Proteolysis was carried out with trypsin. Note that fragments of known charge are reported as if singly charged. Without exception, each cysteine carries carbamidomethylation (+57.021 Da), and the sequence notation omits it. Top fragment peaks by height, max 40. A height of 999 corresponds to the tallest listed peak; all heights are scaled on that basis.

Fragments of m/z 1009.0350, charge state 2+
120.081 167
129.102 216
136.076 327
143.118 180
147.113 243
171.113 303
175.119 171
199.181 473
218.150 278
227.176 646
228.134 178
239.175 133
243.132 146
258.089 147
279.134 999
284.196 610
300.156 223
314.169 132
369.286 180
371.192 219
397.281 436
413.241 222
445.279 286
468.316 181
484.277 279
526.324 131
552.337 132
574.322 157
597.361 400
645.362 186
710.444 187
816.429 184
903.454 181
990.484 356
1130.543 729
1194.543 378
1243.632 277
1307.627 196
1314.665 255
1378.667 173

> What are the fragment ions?
y1 +K	147.113
y2 +A	218.150
y4 +NL	445.279
y5 +E	574.322
y6 +A	645.362
y8 +GN	816.429
y9 +S	903.454
y10 +S	990.484
y12 +GM[+15.9949]	1194.543
y13 +L	1307.627
y14 +A	1378.667
b2 +LL	227.176
b4 +LG	397.281
b7 +LEA	710.444
y1-H2O	129.102
y12-CH4SO	1130.543
y13-CH4SO	1243.632
y14-CH4SO	1314.665
a2	199.181
a4	369.286
int LLG	284.196
int GLE	300.156
int LEA	314.169
int GLEA	371.192
int LGLE	413.241

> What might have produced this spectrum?
  LLLGLEALGM[+15.9949]SSGNAENLAK [98%]

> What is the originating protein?
Uroporphyrinogen-III synthase (LOC126910906, A0A2H1VCC3, Spodoptera frugiperda), residues 93 to 112.

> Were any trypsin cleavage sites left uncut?
Count: 0.

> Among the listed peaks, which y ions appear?
y1, y2, y4, y5, y6, y8, y9, y10, y12, y13 and y14.